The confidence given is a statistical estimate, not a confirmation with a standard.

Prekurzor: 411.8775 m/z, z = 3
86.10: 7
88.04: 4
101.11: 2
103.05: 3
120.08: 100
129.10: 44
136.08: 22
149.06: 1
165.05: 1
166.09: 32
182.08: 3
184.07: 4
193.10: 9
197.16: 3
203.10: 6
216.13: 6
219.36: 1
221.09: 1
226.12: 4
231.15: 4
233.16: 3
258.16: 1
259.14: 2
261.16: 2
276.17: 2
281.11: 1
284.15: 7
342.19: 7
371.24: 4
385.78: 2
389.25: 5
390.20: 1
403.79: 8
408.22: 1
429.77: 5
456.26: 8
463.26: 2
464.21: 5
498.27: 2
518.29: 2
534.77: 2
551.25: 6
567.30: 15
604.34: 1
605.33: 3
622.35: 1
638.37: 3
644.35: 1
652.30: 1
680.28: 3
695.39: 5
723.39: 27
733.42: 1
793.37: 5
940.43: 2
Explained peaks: 166.09 y1 | 281.11 y2 | 276.17 b2 | 389.25 b3 | 518.29 b4 | 605.33 b5 | 733.42 b6 | 534.77 b9²⁺ | 940.43 y8-H2O | 258.16 b2-H2O | 259.14 b2-NH3 | 371.24 b3-H2O | 101.11 a1 | 193.10 GY-CO internal | 216.13 SK internal | 221.09 GY internal | 233.16 FL-CO internal | 261.16 FL internal | 390.20 FLE internal | 464.21 KGYD internal | 86.10 imm. L/I | 88.04 imm. D | 120.08 imm. F | 136.08 imm. Y
Shortlist:
  KFLESKGYDF: high, 99%
PTMs: none
Formula: C59H84N12O17
Calculated monoisotopic mass: 1232.6077 Da
Precursor mass error: +2.4 ppm
Intensity explained: 54%
Bonds covered: 7 of 9
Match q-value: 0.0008
From protein: Glutamine--fructose-6-phosphate aminotransferase [isomerizing] 1 (GFPT1, Q06210)
Order not shown by the fragments: K1-F2, G7-Y8

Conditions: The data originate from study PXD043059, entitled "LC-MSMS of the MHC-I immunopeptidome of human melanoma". Derived from Homo sapiens. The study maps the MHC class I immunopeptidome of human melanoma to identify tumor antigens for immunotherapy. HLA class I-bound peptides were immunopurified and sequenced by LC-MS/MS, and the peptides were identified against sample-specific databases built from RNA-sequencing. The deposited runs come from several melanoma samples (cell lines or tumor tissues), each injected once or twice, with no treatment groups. The samples were not digested with a protease. Instrument of acquisition: orbitrap.